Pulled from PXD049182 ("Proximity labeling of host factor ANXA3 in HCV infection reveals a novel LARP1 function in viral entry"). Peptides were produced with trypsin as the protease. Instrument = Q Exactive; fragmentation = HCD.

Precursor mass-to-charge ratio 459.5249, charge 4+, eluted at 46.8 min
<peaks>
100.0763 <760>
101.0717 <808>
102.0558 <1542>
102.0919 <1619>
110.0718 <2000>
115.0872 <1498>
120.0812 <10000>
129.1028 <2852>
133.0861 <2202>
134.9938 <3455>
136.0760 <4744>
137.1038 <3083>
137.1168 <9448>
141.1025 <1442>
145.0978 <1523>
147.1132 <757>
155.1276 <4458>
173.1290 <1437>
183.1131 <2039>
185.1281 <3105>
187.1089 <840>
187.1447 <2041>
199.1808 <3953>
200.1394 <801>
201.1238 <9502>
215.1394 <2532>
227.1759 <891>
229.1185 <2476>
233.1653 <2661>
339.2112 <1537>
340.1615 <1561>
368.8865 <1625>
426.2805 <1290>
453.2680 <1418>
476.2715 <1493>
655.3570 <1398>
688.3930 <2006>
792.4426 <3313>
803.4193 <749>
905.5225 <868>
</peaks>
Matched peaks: y1 155.13 | y4 426.28 | y6²⁺ 339.21 | y7 792.44 | y8 905.52 | y8²⁺ 453.27 | b2 229.12 | y1-H2O 137.12 | a2 201.12 | internal PQN 340.16 | internal K[Label:13C(6)15N(2)]PQN 476.27 | immonium Q 101.07
Proposed sequence: DLK[Label:13C(6)15N(2)]PQNLLIDDK[Label:13C(6)15N(2)]GTIK[Label:13C(6)15N(2)] (prob. 90%)
Modified residues: a heavy SILAC label on K3, a heavy SILAC label on K12 and a heavy SILAC label on K16 | Calculated mass: 1834.0626 Da | Precursor mass error: +4.3 ppm | Share of listed intensity explained: 38% | Protein match: Cyclin-dependent kinase 1 (CDK1, P06493) | Location: 128-143 | Precursor neutral mass: 1834.070 Da